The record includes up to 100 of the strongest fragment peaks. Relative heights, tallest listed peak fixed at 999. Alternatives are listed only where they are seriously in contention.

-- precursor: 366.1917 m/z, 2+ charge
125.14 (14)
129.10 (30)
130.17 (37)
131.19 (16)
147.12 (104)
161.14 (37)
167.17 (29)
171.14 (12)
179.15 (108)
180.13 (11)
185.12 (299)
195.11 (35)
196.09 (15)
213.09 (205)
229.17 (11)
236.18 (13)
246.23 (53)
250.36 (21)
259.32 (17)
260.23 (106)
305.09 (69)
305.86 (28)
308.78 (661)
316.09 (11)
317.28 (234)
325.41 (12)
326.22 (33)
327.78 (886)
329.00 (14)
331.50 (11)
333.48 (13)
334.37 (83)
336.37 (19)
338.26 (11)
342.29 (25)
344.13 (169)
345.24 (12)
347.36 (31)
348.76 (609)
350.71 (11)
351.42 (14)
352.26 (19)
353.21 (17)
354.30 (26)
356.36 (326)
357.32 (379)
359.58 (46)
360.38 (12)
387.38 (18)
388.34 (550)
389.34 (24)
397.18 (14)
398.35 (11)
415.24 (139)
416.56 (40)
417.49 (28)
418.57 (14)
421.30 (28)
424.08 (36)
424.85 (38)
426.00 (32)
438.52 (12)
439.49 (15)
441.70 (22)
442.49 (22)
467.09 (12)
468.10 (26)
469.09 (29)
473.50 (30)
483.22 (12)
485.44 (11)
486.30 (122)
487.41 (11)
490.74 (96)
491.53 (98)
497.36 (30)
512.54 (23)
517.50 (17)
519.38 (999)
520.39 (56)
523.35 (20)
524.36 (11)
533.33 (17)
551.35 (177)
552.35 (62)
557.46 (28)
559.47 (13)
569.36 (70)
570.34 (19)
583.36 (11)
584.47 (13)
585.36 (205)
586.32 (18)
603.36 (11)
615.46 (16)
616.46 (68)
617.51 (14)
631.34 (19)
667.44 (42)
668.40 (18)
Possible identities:
1) DPMAAVK, 0.99
Modifications: none | Share of listed intensity explained: 54% | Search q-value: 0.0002 | Neutral mass: 730.369 Da
Annotated peaks: 130.17 -> y1-NH3, 147.12 -> y1, 185.12 -> a2, 195.11 -> b2-H2O, 213.09 -> b2, 246.23 -> y2, 260.23 -> y5²⁺, 308.78 -> y6²⁺, 317.28 -> y3, 326.22 -> b3-H2O, 344.13 -> b3, 357.32 -> parent-H2O²⁺, 388.34 -> y4, 389.34 -> y4 iso1, 415.24 -> b4, 486.30 -> b5, 487.41 -> b5 iso1, 519.38 -> y5, 520.39 -> y5 iso1, 585.36 -> b6, 586.32 -> b6 iso1, 616.46 -> y6, 617.51 -> y6 iso1

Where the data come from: The origin of the sample is Clostridioides difficile 630. The sample: strain: 630Δerm; material: cells; extract: cytosolic protein fraction; medium: brain heart infusion (BHI) complex medium; time: late exponential phase; internal standard: 15N-labelled cells grown on 15N-CDCM. Protein cleavage by trypsin. How were the spectra acquired? On LTQ Orbitrap Velos, using CID. Low-resolution MS/MS; allow 0.5 m/z on fragment masses.